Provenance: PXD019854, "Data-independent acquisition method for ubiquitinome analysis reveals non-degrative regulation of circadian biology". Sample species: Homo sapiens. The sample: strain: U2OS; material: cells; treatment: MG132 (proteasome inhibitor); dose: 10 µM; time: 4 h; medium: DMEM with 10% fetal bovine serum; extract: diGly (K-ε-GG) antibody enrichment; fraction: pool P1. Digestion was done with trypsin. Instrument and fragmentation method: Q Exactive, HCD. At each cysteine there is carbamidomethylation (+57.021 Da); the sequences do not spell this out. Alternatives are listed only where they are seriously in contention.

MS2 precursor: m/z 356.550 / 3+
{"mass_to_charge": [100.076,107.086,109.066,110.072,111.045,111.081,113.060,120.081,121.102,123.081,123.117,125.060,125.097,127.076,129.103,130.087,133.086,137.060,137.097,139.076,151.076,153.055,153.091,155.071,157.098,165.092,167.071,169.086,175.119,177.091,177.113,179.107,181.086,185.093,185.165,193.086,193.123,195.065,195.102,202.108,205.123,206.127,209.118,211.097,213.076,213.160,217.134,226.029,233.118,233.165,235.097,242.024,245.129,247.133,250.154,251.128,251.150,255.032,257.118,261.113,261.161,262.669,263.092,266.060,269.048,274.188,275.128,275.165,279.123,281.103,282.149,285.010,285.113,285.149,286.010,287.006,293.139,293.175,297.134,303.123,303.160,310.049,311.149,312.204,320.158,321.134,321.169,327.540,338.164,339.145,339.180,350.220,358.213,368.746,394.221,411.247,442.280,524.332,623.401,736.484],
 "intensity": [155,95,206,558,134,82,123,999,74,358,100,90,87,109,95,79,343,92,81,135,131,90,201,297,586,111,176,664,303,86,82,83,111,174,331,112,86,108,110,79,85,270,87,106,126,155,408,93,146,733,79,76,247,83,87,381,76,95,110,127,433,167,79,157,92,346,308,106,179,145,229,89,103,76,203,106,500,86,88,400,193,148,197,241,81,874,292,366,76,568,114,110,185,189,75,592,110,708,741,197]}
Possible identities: {"SPFLVLHVR": "confident"}
Modifications: none
Share of listed intensity explained: 32%
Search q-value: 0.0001
From protein: Probable E3 ubiquitin-protein ligase HERC3 (HERC3, Q15034)
Position in protein: 699-707
Species: Homo sapiens
Order not fixed by the main ion series: none
Identified fragments:
120.081 → immonium F
623.401 → y5
524.332 → y4
411.247 → y3
157.098 → a2
110.072 → immonium H
327.540 → y8³⁺
274.188 → y2
175.119 → y1
206.127 → y3²⁺
312.204 → y5²⁺
736.484 → y6
368.746 → y6²⁺
358.213 → PFL internal
185.093 → b2
262.669 → y4²⁺
350.220 → VLH internal
442.280 → y7²⁺
394.221 → y3-NH3